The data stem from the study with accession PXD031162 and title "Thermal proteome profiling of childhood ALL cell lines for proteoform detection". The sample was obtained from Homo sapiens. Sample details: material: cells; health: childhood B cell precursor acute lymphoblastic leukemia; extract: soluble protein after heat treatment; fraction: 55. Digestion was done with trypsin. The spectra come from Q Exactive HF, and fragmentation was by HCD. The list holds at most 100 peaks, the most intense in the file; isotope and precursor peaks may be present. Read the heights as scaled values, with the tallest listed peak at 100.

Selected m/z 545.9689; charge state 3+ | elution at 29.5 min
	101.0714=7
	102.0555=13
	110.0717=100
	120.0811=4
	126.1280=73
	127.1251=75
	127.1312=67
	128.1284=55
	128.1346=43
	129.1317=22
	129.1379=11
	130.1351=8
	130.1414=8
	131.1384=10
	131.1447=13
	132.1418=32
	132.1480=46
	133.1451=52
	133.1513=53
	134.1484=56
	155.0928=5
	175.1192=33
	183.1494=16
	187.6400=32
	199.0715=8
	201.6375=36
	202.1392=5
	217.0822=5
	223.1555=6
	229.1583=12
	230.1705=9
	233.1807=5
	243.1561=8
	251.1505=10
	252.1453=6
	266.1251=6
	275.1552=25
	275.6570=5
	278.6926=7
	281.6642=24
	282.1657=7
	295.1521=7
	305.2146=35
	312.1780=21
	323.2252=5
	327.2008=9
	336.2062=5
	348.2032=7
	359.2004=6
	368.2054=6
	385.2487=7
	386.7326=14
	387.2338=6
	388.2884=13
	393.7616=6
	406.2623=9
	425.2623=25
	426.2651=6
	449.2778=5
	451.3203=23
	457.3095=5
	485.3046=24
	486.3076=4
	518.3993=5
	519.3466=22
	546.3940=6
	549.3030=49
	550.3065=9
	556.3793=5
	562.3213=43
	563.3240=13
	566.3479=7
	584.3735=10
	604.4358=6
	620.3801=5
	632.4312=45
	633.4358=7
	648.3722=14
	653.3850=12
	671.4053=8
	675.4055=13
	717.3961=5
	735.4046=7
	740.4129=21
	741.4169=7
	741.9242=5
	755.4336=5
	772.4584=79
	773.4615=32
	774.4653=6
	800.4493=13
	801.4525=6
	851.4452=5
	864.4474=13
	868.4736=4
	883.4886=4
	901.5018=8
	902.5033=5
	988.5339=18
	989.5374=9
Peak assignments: immonium E = 102.0555, immonium H = 110.0717, reporter ion = 126.1280, reporter ion = 127.1251, reporter ion = 127.1312, reporter ion = 128.1284, reporter ion = 128.1346, reporter ion = 129.1317, reporter ion = 129.1379, reporter ion = 130.1351, reporter ion = 130.1414, reporter ion = 131.1384, reporter ion = 131.1447, reporter ion = 132.1418, reporter ion = 132.1480, reporter ion = 133.1451, reporter ion = 133.1513, reporter ion = 134.1484, y1 = 175.1192, internal-SE-H2O = 199.0715, internal-SE = 217.0822, internal-IH-CO = 223.1555, internal-IH = 251.1505, y4^2 = 281.6642, y4^2 isotope = 282.1657, y2-NH3 = 295.1521, tag ion = 305.2146, y2 = 312.1780, internal-PIH = 348.2032, y6^2 = 386.7326, y6^2 isotope = 387.2338, y3 = 425.2623, y3 isotope = 426.2651, b2-CH4SO = 485.3046, b2-CH4SO isotope = 486.3076, b2 = 549.3030, b2 isotope = 550.3065, y4 = 562.3213, y4 isotope = 563.3240, b3-CH4SO = 584.3735, a3 = 620.3801, b3 = 648.3722, b4-CH4SO = 671.4053, y5 = 675.4055, b4-H2O = 717.3961, b4 = 735.4046, y6-NH3 = 755.4336, y6 = 772.4584, y6 isotope = 773.4615, y6 2nd isotope = 774.4653, b5-CH4SO = 800.4493, b5-CH4SO isotope = 801.4525, b5 = 864.4474, y7-H2O = 883.4886, y7 = 901.5018, y7 isotope = 902.5033, y8 = 988.5339, y8 isotope = 989.5374
Possible identities:
  (tmtpro)-PM(ox)VSEPIHIHR [0.99]
Precursor mass error: -2.4 ppm; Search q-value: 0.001; Source protein: Inositol hexakisphosphate and diphosphoinositol-pentakisphosphate kinase 2 (PPIP5K2, O43314); Taxon: Homo sapiens; Order not shown by the fragments: P1-M2